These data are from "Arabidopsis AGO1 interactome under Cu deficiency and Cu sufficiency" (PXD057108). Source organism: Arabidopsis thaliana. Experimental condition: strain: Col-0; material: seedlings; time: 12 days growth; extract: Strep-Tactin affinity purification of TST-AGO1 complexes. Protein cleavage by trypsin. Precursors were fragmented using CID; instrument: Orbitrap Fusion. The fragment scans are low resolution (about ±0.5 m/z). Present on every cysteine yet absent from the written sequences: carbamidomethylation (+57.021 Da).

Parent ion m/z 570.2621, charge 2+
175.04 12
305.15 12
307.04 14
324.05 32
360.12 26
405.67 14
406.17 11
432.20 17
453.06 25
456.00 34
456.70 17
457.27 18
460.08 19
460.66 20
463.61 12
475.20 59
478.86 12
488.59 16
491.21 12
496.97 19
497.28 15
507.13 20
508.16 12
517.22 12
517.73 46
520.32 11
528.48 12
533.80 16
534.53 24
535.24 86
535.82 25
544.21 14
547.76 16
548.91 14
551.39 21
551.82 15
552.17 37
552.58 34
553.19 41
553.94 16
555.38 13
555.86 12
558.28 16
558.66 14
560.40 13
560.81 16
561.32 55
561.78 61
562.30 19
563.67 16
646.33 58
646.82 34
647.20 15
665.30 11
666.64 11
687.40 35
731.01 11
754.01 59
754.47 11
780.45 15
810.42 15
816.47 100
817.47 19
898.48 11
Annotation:
| m/z | ion |
|---|---|
| 175.04 | y1 |
| 360.12 | y3 |
| 475.20 | y4 |
| 687.40 | y6 |
| 816.47 | y7 |
| 324.05 | b2 |
| 453.06 | b3 |
| 665.30 | b5 |
| 561.32 | precursor-H2O²⁺ |
| 817.47 | y7 isotope |
Matches: {"YCELVDNAR": "99%"}
Formula: C47H74N14O17S
Calculated monoisotopic mass: 1138.5077 Da
Precursor mass error: +1.7 ppm
Share of listed intensity explained: 25%
Cleavages seen: 5 of 8
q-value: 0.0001
Neutral mass: 1138.510 Da